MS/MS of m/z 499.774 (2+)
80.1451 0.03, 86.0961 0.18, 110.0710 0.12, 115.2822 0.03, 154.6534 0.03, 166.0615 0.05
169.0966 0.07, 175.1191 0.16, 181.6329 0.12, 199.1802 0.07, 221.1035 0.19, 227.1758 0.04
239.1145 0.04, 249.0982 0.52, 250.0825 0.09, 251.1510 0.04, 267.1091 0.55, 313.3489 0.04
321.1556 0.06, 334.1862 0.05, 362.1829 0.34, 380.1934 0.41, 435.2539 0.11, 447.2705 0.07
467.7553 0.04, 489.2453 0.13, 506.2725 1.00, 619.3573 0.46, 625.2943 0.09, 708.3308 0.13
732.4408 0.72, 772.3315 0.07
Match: EHLIPAYR - high, 99%
Bonds covered: 5 of 7; Peptide ends: one end was not made by the enzyme; Order not fixed by the main ion series: P5-Y7
Peak assignments: y1 (175.1191) | y4 (506.2725) | y5 (619.3573) | y6 (732.4408) | y7^2+ (435.2539) | b2 (267.1091) | b3 (380.1934) | y2-NH3 (321.1556) | y4-NH3 (489.2453) | b2-H2O (249.0982) | b3-H2O (362.1829) | a2 (239.1145) | internal PA (169.0966) | internal LI-CO (199.1802) | internal LI (227.1758) | internal HL (251.1510) | Imm-L/I (86.0961) | Imm-H (110.0710)

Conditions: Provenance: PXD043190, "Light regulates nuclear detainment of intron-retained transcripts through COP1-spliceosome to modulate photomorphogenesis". Sampled organism(s): Arabidopsis thaliana. Proteins were cut into peptides with trypsin. Fragmentation was carried out by HCD, with Orbitrap Fusion as the instrument.